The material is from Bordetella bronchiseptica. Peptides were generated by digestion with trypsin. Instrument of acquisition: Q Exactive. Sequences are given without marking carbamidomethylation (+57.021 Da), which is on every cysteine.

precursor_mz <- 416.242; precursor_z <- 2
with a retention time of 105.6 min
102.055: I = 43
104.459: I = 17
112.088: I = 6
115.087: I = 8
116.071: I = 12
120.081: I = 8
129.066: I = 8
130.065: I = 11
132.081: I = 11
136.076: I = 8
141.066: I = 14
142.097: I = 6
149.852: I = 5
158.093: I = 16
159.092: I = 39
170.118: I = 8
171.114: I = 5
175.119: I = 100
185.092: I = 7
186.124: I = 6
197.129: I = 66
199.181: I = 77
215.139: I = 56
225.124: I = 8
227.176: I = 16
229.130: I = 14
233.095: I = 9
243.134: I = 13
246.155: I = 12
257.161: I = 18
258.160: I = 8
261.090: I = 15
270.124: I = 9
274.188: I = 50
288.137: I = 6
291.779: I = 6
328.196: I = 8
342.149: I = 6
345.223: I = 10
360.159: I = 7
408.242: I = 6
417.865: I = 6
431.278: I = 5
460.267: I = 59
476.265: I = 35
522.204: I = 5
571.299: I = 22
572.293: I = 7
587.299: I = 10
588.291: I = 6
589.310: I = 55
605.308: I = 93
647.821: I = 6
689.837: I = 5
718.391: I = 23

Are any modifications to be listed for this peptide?
No reportable modification.

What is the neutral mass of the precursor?
830.469 Da = 2 × (m/z − 1.00728).

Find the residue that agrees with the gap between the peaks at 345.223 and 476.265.
Observed 131.042, residue mass 131.040, matched to methionine (M).

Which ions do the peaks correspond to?
- imm E, 102.055
- imm R-17, 112.088
- y1-17, 158.093
- y1, 175.119
- a2, 199.181
- b2, 227.176
- y2-17, 229.130
- y2, 246.155
- y3-17, 328.196
- int. EMV-18, 342.149
- y3, 345.223
- int. EMV, 360.159
- y4, 476.265
- y5-18, 587.299
- y5, 605.308
- y6, 718.391

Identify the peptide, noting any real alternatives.
1. LLEMVAR (0.99)

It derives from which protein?
Pyruvate dehydrogenase E1 component (aceE, A0ABR4RFW5), residues 355 to 361.

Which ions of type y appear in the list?
y1, y2, y3, y4, y5 and y6.

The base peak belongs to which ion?
The signal at m/z 175.119 corresponds to y1, namely the last residue (R), charge 1+.